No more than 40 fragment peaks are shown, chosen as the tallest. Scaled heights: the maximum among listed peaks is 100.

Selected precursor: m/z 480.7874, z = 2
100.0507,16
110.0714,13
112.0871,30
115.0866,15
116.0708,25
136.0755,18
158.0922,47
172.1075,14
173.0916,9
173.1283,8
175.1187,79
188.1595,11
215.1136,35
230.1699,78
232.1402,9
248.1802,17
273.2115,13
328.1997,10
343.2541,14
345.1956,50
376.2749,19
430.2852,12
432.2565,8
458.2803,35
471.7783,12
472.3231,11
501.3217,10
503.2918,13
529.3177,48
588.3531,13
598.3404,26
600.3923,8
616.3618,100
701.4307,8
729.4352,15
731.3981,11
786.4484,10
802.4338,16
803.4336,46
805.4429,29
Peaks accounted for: 175.1187 [y1 +R] | 232.1402 [y2 +G] | 432.2565 [y4 +SL] | 503.2918 [y5 +A] | 345.1956 [b1 +[TMT6plex]-D] | 458.2803 [b2 +L] | 529.3177 [b3 +A] | 729.4352 [b5 +SL] | 786.4484 [b6 +G] | 158.0922 [y1-NH3] | 215.1136 [y2-NH3] | 328.1997 [y3-NH3] | 598.3404 [b4-H2O] | 430.2852 [a2] | 501.3217 [a3] | 471.7783 [p-H2O++] | 112.0871 [immonium R-NH3] | 230.1699 [tag ion]
Match: [TMT6plex]-DLASLGR (confidence 99%)
Formula: C38[13C]4H74N11[15N]O13
Intensity explained: 55%
Bonds covered: 5 of 6
Precursor neutral mass: 959.560 Da
Order not shown by the fragments: S4-L5

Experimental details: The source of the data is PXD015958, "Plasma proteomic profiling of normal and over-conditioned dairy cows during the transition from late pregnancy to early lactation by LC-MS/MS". Species sampled: Bos taurus. Conditions of this sample: strain: Holstein; material: blood plasma. enzyme=trypsin. Instrument: Q Exactive Plus.